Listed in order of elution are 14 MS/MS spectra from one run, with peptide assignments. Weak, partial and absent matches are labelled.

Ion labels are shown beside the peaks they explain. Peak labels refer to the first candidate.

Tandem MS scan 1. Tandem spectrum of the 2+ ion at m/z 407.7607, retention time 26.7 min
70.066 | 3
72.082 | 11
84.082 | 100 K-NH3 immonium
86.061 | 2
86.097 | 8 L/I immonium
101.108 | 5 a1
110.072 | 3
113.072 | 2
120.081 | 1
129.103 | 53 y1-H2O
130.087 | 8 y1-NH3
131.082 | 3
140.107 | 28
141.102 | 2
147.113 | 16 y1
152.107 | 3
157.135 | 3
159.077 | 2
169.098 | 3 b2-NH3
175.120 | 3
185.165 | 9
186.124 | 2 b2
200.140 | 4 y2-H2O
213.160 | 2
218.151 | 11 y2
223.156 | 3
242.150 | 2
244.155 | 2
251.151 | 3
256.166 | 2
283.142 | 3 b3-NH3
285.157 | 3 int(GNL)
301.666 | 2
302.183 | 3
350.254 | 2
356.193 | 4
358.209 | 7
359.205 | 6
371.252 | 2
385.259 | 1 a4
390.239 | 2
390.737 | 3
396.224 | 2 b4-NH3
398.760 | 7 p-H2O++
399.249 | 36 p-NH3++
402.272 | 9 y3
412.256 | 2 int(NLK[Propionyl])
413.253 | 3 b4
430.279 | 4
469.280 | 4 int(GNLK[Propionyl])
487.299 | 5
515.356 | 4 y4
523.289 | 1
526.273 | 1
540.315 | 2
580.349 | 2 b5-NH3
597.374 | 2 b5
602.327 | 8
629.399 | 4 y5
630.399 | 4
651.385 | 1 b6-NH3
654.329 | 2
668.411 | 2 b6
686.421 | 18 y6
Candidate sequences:
1) KGNLK[Propionyl]AK (90%)
Calculated monoisotopic mass: 813.5072 Da | Share of listed intensity explained: 69% | Protein match: Large ribosomal subunit protein eL6 (RPL6, Q02878) | Location: 29-35 | Organism: Homo sapiens | Order taken from the database: none

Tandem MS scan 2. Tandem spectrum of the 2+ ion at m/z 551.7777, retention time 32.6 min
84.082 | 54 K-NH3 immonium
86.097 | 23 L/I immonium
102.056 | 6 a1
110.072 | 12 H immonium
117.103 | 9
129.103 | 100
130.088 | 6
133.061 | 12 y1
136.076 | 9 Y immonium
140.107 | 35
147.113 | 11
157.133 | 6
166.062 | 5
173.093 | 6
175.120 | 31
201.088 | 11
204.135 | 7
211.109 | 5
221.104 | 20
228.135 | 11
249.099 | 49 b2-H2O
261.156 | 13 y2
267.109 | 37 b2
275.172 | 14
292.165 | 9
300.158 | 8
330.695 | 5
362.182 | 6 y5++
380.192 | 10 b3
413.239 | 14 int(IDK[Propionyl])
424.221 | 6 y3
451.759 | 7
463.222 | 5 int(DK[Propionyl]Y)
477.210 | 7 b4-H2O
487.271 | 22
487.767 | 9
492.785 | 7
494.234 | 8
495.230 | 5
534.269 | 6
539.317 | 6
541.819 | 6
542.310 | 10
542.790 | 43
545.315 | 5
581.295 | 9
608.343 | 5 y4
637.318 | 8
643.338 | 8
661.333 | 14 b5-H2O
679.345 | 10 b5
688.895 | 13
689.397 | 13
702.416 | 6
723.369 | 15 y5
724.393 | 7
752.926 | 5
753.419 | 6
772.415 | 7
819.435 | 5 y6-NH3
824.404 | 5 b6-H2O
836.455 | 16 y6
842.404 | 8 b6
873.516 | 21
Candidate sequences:
1) EHIDK[Propionyl]YKN (90%)
Calculated monoisotopic mass: 1101.5455 Da | Share of listed intensity explained: 39% | Protein match: Medium-chain specific acyl-CoA dehydrogenase, mitochondrial (ACADM, P11310) | Location: 414-421 | Organism: Homo sapiens | Order taken from the database: E1-H2

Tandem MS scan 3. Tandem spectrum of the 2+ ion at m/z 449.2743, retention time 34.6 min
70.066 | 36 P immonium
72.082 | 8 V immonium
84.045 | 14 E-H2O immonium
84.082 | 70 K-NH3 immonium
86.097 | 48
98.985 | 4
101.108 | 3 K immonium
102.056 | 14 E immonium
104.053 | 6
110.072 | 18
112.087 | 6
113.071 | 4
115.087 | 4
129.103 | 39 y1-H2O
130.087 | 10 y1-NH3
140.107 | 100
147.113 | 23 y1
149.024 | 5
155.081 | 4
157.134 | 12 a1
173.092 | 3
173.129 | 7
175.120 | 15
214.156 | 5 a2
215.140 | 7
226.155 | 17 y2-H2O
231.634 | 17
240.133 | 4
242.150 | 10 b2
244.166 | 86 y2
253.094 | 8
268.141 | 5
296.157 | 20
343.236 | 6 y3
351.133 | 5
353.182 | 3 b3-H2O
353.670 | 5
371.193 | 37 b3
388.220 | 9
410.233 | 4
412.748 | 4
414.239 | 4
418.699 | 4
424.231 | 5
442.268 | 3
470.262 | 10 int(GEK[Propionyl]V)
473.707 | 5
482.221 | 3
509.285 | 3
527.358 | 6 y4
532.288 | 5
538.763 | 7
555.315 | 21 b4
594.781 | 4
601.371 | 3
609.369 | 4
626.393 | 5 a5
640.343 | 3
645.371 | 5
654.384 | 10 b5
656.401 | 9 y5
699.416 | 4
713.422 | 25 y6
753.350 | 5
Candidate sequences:
1) K[Propionyl]GEK[Propionyl]VPK (75%)
2) [Propionyl]-KGEK[Propionyl]VPK (15%)
Protein match: Non-histone chromosomal protein HMG-17 (HMGN2, P05204) | Location: 48-54 | Organism: Homo sapiens

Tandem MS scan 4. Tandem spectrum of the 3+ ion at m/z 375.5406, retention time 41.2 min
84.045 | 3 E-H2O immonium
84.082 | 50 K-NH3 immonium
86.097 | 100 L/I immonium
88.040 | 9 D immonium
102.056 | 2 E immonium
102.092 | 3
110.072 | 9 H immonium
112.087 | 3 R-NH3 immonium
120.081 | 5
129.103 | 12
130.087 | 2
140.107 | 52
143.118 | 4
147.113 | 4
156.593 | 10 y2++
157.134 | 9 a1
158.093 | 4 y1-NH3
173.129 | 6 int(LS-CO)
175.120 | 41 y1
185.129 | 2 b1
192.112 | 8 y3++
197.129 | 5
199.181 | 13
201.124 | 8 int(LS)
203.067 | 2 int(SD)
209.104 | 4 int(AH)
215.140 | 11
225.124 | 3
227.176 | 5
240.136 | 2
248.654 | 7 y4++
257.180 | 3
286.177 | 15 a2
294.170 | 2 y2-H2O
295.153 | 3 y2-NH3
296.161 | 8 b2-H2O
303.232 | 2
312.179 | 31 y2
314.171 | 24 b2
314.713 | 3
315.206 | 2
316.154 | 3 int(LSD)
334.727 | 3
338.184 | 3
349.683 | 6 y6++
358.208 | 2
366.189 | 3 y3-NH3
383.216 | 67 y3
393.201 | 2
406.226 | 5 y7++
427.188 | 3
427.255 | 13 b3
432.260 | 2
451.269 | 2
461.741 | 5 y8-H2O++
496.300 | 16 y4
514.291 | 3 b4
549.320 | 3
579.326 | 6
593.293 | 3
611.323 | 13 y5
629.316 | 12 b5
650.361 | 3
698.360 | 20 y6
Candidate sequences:
1) [Propionyl]-KELSDIAHR (45%)
2) K[Propionyl]ELSDIAHR (40%)
Protein match: Fructose-bisphosphate aldolase A (ALDOA, P04075) | Location: 14-22 | Organism: Homo sapiens

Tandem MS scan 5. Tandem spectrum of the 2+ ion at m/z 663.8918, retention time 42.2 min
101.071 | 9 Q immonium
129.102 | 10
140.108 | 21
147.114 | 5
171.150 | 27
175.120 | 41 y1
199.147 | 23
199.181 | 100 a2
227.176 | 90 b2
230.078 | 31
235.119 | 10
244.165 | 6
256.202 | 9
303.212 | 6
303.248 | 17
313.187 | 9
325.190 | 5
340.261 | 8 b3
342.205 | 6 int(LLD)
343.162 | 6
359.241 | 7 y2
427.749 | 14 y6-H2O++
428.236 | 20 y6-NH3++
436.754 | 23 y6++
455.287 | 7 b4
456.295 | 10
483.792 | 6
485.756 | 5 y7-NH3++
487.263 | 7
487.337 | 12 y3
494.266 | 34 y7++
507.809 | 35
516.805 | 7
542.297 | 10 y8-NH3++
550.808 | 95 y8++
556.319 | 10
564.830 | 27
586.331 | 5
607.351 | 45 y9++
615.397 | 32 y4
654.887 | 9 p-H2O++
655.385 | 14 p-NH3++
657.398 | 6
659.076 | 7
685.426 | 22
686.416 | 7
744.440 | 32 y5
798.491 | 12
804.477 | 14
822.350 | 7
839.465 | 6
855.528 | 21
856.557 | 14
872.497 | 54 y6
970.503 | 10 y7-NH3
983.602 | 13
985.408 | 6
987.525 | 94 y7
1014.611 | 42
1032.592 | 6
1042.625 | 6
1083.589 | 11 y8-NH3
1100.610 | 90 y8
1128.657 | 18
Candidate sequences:
1) LLLDQEQKK[Propionyl]R (65%)
2) LLLDQEQK[Propionyl]KR (25%)
Protein match: DnaJ homolog subfamily C member 8 (DNAJC8, O75937) | Location: 109-118 | Organism: Homo sapiens

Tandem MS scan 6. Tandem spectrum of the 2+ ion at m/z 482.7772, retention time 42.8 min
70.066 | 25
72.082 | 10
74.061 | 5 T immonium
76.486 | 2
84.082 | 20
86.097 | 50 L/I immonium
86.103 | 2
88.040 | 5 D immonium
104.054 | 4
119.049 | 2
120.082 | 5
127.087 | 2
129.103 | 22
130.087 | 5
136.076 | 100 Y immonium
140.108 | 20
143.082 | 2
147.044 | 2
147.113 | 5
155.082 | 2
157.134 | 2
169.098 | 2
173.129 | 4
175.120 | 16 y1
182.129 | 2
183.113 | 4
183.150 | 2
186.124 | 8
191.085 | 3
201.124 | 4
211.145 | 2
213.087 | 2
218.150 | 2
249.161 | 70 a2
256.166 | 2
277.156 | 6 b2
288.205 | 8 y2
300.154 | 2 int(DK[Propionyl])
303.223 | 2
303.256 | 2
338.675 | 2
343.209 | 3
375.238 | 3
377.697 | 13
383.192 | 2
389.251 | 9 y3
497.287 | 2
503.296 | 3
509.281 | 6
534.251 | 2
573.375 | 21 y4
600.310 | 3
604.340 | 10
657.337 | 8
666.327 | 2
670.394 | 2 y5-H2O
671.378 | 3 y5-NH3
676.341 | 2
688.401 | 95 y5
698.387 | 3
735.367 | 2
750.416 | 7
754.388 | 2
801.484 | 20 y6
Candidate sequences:
1) YIDK[Propionyl]TIR (90%)
Calculated monoisotopic mass: 963.5389 Da | Share of listed intensity explained: 62% | Protein match: U6 snRNA-associated Sm-like protein LSm7 (LSM7, Q9UK45) | Location: 18-24 | Organism: Homo sapiens | Order taken from the database: none

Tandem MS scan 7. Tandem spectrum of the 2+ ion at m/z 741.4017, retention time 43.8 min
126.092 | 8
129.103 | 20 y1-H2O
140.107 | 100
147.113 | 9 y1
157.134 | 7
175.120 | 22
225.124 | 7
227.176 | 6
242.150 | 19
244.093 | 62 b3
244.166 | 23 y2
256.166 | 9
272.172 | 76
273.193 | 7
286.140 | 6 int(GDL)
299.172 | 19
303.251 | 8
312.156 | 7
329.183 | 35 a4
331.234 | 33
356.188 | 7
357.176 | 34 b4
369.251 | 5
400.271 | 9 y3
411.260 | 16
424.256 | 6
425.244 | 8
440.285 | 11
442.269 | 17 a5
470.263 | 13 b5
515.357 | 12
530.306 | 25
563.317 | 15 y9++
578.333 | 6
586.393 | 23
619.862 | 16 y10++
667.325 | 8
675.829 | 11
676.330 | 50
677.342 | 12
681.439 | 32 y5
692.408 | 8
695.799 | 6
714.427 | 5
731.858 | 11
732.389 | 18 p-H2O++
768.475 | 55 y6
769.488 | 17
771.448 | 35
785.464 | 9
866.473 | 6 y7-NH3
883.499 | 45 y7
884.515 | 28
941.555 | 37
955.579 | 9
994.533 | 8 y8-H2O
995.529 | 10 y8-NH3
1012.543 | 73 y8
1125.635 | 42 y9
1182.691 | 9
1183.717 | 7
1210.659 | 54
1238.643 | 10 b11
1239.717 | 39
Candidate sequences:
1) AGDLLEDSPK[Propionyl]RPK (90%)
Calculated monoisotopic mass: 1480.7886 Da | Share of listed intensity explained: 41% | Protein match: Hepatoma-derived growth factor (HDGF, P51858) | Location: 158-170 | Organism: Homo sapiens | Order taken from the database: A1-D3, P9-K10

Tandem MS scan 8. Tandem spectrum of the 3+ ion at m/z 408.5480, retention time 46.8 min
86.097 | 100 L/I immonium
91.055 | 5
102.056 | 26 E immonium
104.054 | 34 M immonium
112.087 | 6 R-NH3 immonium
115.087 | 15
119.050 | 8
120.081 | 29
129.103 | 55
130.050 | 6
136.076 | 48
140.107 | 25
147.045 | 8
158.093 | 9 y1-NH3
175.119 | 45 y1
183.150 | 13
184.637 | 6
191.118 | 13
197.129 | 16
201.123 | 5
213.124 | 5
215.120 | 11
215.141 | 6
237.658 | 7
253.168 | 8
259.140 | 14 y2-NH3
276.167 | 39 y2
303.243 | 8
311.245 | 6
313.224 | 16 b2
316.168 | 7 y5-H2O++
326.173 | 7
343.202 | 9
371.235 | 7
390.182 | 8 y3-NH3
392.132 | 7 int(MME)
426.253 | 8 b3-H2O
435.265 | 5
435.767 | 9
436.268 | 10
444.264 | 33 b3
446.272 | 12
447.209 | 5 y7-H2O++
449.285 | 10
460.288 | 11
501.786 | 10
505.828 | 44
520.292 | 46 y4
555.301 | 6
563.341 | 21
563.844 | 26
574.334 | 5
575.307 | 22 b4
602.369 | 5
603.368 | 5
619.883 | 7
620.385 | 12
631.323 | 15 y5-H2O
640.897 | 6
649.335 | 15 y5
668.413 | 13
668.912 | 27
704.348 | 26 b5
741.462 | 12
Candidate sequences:
1) KK[Propionyl]MMEIMTR (80%)
2) K[Propionyl]KMMEIMTR (10%)
Protein match: Small ribosomal subunit protein eS1 (RPS3A, P61247) | Location: 166-174 | Organism: Homo sapiens

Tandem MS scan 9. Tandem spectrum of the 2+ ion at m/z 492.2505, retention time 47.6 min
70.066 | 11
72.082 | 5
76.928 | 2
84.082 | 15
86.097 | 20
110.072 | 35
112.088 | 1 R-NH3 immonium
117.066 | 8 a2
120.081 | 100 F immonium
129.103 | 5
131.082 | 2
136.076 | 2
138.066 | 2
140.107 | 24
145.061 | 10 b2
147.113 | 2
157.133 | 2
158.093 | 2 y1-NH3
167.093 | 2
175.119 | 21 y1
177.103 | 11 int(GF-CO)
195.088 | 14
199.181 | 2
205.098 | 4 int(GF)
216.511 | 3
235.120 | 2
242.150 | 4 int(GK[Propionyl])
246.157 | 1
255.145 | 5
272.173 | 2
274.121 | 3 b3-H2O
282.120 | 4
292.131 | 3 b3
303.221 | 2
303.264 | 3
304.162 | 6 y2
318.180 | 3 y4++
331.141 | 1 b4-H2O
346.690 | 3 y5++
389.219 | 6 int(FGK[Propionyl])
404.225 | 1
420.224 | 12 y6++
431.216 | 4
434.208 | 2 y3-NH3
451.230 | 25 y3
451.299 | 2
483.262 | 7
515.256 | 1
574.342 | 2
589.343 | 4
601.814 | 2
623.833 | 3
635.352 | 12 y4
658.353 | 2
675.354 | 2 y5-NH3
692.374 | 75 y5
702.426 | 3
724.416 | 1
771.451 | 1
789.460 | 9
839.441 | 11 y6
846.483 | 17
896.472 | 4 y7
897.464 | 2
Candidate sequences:
1) SGFGK[Propionyl]FER (90%)
Calculated monoisotopic mass: 982.4872 Da | Share of listed intensity explained: 59% | Protein match: ATP-dependent RNA helicase DDX3X (DDX3X, O00571) | Location: 114-121 | Organism: Homo sapiens | Order taken from the database: none

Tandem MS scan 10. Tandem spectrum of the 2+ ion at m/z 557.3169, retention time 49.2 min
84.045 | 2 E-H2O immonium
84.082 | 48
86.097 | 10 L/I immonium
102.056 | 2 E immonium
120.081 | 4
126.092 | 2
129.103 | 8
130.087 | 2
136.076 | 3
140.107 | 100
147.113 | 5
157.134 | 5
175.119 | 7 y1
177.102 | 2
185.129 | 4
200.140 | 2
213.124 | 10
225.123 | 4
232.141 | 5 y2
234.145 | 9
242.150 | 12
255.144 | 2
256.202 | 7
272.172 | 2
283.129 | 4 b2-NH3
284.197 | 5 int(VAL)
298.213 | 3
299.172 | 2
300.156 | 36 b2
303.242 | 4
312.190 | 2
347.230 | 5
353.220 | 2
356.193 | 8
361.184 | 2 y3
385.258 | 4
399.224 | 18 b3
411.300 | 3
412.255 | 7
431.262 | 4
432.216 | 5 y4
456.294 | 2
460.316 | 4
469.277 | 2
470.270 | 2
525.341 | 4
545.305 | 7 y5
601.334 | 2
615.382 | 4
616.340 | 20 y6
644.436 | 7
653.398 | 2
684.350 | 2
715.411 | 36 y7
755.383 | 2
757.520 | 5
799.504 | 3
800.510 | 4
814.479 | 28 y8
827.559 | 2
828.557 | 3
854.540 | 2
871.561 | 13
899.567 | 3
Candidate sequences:
1) DK[Propionyl]VVALAEGR (90%)
Calculated monoisotopic mass: 1112.6190 Da | Share of listed intensity explained: 36% | Protein match: ADP-ribosylation factor GTPase-activating protein 1 (ARFGAP1, Q8N6T3) | Location: 113-122 | Organism: Homo sapiens | Order taken from the database: D1-K2

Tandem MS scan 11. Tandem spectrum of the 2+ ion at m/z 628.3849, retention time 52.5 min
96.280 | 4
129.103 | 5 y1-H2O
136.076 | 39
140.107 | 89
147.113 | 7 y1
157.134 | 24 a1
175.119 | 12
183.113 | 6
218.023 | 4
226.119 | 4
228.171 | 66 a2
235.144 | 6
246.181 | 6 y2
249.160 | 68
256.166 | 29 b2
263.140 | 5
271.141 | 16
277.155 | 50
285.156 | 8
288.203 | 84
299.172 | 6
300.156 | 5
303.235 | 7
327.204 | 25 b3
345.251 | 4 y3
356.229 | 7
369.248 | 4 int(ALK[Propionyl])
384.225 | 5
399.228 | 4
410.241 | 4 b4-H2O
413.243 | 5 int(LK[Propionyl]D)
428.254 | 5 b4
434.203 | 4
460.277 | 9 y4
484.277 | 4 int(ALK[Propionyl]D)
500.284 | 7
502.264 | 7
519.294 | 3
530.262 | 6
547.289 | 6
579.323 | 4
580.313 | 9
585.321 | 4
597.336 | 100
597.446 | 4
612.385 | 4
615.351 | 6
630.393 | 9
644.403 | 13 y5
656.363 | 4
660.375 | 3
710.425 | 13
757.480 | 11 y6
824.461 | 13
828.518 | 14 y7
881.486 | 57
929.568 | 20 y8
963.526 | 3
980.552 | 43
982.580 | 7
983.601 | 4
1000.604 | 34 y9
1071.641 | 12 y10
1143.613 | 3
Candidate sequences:
1) K[Propionyl]AATALK[Propionyl]DVVK (90%)
Calculated monoisotopic mass: 1254.7547 Da | Share of listed intensity explained: 29% | Protein match: Protein disulfide-isomerase A6 (PDIA6, Q15084) | Location: 67-77 | Organism: Homo sapiens | Order taken from the database: none

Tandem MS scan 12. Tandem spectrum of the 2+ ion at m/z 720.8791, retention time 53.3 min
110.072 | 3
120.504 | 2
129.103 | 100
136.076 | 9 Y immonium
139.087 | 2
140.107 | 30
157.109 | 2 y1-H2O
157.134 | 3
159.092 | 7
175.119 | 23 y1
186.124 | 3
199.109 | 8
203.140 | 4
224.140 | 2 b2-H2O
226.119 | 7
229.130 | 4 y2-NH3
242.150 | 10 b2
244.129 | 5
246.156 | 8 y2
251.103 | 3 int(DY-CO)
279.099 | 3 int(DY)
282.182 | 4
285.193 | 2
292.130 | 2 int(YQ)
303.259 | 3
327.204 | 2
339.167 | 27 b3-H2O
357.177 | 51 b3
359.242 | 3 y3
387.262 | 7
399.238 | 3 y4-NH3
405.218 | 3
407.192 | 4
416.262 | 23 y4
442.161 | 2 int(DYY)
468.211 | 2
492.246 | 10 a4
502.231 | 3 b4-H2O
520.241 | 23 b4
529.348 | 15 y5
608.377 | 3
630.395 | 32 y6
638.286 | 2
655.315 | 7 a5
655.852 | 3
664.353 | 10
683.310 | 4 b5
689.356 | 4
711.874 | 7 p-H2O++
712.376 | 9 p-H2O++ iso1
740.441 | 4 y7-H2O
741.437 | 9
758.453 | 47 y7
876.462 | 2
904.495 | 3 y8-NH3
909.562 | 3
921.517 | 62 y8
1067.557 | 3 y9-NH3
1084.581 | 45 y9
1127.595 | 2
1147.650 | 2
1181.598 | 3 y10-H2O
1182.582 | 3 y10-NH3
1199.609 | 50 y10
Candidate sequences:
1) GK[Propionyl]DYYQTLGLAR (85%)
Calculated monoisotopic mass: 1439.7409 Da | Share of listed intensity explained: 68% | Protein match: DnaJ homolog subfamily B member 1 (DNAJB1, P25685) | Location: 2-13 | Organism: Homo sapiens | Order taken from the database: G1-K2

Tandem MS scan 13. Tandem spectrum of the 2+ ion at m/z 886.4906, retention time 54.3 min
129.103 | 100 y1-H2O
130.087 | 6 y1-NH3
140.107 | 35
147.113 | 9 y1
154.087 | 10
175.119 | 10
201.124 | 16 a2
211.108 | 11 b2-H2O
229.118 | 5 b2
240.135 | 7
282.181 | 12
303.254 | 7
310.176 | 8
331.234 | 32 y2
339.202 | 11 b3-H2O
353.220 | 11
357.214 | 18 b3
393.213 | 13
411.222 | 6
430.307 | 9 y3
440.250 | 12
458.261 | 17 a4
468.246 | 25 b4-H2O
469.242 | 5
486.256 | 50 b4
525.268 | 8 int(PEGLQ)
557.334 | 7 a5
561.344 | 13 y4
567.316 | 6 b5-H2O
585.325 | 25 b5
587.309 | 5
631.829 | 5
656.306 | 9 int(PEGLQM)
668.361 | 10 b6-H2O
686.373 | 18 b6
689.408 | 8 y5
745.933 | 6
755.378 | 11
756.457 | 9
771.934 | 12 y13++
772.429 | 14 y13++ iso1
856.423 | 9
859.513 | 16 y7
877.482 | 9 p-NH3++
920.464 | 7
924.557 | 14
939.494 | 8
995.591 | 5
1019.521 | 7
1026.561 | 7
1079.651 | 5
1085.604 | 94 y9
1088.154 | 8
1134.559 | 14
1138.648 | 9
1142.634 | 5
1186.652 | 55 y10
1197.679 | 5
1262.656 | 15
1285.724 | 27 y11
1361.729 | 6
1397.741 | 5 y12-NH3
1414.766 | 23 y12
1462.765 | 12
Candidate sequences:
1) DLKEVTPEGLQMVK[Propionyl]K at M+1 (90%)
Calculated monoisotopic mass: 1769.9597 Da | Share of listed intensity explained: 68% | Protein match: Bifunctional phosphoribosylaminoimidazole carboxylase/phosphoribosylaminoimidazole succinocarboxamide synthetase (PAICS, P22234) | Location: 233-247 | Organism: Homo sapiens | Order taken from the database: D1-L2, P7-E8, G9-L10

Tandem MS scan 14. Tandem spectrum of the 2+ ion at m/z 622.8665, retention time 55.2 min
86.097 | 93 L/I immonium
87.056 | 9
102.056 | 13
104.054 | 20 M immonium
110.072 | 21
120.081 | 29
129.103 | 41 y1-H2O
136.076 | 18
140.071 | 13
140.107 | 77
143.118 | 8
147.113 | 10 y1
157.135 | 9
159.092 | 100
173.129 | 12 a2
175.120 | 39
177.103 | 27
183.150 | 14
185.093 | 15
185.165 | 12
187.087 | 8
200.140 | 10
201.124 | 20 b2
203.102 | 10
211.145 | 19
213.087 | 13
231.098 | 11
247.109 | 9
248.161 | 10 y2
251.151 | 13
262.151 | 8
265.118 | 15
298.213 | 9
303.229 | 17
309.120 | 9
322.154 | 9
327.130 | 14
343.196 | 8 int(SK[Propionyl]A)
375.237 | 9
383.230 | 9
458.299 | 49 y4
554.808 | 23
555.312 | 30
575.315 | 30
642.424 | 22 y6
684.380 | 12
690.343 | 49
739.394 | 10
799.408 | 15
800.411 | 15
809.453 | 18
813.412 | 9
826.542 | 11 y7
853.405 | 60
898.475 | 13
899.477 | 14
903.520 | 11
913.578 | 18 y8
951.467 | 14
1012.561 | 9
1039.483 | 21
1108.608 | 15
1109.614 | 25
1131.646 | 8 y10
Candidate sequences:
1) LSMSK[Propionyl]ALPLTK (75%)

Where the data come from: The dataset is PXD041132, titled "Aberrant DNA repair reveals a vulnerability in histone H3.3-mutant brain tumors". Sample: Homo sapiens. Sample conditions: strain: U2OS; material: cells (histone gel bands from total extract). Protease: trypsin. How were the spectra acquired? On Q Exactive HF, using HCD.